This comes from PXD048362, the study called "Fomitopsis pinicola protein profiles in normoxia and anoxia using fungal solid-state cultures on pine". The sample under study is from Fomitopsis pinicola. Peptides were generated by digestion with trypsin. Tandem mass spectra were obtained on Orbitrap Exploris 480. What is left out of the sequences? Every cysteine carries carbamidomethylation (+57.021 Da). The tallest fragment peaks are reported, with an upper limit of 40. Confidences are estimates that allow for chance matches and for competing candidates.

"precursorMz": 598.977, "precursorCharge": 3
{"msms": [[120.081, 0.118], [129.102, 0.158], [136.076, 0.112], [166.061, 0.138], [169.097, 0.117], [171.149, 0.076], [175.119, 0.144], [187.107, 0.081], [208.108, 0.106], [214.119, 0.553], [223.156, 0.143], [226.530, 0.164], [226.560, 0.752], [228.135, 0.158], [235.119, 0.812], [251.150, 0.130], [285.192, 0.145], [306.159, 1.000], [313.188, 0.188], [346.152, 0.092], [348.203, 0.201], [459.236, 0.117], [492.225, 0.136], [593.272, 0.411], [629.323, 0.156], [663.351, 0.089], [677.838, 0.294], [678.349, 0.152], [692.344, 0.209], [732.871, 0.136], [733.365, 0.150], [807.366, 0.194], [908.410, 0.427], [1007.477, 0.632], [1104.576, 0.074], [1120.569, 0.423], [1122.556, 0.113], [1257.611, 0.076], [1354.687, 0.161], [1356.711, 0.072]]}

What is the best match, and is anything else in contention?
  GGVVQPHIVTDVTADMR (prob. 0.99)

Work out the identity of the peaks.
y1 = 175.12, b3 = 214.12, int. HI-CO = 223.16, int. VQ = 228.14, int. PH = 235.12, int. HI = 251.15, a4 = 285.19, y2 = 306.16, b4 = 313.19, int. PHI = 348.20, y4 = 492.23, y5 = 593.27, y11^2 = 629.32, int. PHIVTD = 663.35, y12^2 = 677.84, y6 = 692.34, y13-H2O^2 = 732.87, y13-NH3^2 = 733.37, y7 = 807.37, y8 = 908.41, y9 = 1007.48, y10 = 1120.57, y11 = 1257.61, y12 = 1354.69, b14-H2O = 1356.71

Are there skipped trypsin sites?
None.

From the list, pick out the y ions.
y1, y2, y4, y5, y6, y7, y8, y9, y10, y11 and y12.

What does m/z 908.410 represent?
The annotation at m/z 908.410 is y8, which stands for the last 8 residues (TDVTADMR), charge 1+.